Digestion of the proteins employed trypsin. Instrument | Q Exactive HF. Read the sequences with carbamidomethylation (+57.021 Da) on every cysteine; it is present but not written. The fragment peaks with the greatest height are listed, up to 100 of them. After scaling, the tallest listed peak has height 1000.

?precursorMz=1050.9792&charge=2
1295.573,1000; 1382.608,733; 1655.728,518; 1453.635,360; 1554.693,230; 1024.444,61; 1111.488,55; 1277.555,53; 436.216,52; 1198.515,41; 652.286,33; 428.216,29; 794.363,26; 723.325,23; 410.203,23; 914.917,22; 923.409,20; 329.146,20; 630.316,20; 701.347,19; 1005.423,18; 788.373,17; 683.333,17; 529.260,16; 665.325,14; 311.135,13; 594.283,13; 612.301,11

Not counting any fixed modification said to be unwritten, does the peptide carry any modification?
None to report.

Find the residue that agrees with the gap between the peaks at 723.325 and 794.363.
The residue matching the gap of 71.038 is alanine (A), residue mass 71.037.

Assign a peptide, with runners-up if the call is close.
SATSVTTASPSSTEAATDSSSR
Match confidence: near certain

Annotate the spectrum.
mz,ion
1295.573,y13
1382.608,y14
1655.728,y17
1453.635,y15
1554.693,y16
1024.444,y10
1111.488,y11
1277.555,y13-18
436.216,y4
1198.515,y12
652.286,y6
428.216,b5-18
794.363,y8
723.325,y7
923.409,y9
329.146,b4-18
630.316,b7-18
701.347,b8-18
788.373,b9-18
529.260,b6-18

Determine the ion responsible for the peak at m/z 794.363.
m/z 794.363 represents y8, namely the last 8 residues (AATDSSSR), charge 1+.

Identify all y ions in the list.
y4, y6, y7, y8, y9, y10, y11, y12, y13, y14, y15, y16 and y17.

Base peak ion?
You are looking at y13 at m/z 1295.573, which corresponds to the last 13 residues (PSSTEAATDSSSR), charge 1+.

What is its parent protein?
SAG-related sequence SRS48K (TGRH88_038570, A0A7J6JZW2, Toxoplasma gondii), residues 156 to 177.